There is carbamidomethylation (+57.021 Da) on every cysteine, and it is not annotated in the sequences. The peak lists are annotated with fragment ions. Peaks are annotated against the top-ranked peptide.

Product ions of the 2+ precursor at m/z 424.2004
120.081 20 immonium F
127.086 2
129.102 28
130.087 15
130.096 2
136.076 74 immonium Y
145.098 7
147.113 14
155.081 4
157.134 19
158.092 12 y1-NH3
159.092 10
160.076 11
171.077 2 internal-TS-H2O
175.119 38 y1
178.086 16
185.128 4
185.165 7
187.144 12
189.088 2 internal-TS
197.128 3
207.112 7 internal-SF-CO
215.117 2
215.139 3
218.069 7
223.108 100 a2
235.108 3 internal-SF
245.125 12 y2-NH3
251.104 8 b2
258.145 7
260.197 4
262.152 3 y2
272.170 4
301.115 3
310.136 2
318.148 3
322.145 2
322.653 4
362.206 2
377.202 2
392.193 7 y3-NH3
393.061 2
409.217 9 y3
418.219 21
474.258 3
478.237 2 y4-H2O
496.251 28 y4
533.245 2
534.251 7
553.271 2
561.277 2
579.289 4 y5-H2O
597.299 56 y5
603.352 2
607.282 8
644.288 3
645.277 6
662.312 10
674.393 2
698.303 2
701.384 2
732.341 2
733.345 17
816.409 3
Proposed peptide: SYTSFSR
Certainty: very strong
Modifications: none
Matched intensity: 57%
Bonds covered: 5 of 6
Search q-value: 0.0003
Observed mass: 846.386 Da
Order taken from the database: S1-Y2

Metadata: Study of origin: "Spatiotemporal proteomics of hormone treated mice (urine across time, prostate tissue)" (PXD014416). The sample material stems from Mus musculus. Conditions of this sample: material: prostate; treatment: untreated; time: 8 weeks. Digested with trypsin. Acquisition details: instrument Q Exactive, fragmentation HCD.